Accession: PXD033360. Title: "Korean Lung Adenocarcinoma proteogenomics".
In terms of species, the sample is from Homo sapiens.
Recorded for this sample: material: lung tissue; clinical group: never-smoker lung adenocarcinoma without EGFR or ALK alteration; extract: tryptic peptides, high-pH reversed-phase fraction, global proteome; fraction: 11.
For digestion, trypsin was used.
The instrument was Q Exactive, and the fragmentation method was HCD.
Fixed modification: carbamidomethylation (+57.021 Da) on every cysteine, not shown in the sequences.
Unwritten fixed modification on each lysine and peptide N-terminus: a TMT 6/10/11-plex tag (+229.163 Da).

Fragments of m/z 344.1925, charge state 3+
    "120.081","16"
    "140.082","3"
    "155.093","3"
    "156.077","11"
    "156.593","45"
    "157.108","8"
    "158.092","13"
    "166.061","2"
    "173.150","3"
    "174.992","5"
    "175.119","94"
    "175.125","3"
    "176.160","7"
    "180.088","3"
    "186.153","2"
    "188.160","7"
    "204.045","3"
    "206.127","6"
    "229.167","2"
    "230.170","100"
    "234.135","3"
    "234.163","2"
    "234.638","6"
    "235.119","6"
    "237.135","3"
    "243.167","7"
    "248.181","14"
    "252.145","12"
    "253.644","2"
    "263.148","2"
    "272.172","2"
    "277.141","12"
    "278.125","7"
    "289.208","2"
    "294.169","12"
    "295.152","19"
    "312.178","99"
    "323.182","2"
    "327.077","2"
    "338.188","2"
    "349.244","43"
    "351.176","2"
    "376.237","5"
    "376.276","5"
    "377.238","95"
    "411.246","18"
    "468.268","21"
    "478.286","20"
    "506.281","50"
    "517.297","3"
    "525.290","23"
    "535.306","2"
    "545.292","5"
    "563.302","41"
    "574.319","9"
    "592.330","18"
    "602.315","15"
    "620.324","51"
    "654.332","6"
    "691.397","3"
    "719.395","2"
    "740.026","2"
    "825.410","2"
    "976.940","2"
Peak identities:
- y1, 175.119
- y2, 312.178
- y2^2, 156.593
- y3, 411.246
- y3^2, 206.127
- y4, 468.268
- y4^2, 234.638
- y5, 525.290
- y5^2, 263.148
- y6, 654.332
- b1, 377.238
- b2, 506.281
- b3, 563.302
- b4, 620.324
- b5, 719.395
- y1-H2O, 157.108
- y1-NH3, 158.092
- y2-H2O, 294.169
- y2-NH3, 295.152
- b3-H2O, 545.292
- b4-H2O, 602.315
- a1, 349.244
- a2, 478.286
- a3, 535.306
- a4, 592.330
- a5, 691.397
- precursor-H2O^3, 338.188
- int(VH), 237.135
- int(GGVH), 351.176
- immonium F, 120.081
- cleaved tag, 230.170
Proposed peptide: FEGGVHR, 0.99
Precursor error: -0.2 ppm; Intensity explained: 84%; Cleavages seen: 6 of 6; From protein: Peptide chain release factor 1-like, mitochondrial (MTRF1L, Q9UGC7); Protein positions: 195-201; Species: Homo sapiens; Measured neutral mass: 1029.556 Da; Order not fixed by the main ion series: none